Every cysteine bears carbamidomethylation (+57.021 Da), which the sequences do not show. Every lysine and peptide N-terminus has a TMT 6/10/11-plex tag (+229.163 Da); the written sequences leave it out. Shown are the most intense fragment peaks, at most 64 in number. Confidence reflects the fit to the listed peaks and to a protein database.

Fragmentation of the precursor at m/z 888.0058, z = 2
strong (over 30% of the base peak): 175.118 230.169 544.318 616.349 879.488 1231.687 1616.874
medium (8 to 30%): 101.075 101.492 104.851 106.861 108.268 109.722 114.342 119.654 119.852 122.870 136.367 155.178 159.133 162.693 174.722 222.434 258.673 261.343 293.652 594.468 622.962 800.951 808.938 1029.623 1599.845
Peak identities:
y1	175.118
y4	544.318
b5	1029.623
b7	1231.687
b7 2+	616.349
b10 2+	800.951
precursor-NH3 2+	879.488
tag ion	230.169
What it could be:
1) AEKELSDQIQR - probable, 85%
2) something else - unlikely, 15%
Modifications: only the fixed ones
Chemical formula: C70[13C]8H133N19[15N]2O25
Monoisotopic mass: 1773.9991 Da
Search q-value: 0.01
Taxon: Felis catus
Precursor neutral mass: 1773.997 Da
Stretches of unproven order: A1-L5, S6-D7, Q8-Q10

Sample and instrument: The biological source of the sample is Felis catus. Experimental condition: material: kidney cortex. Digestion protease: trypsin. Mass spectrometer: Orbitrap Fusion Lumos.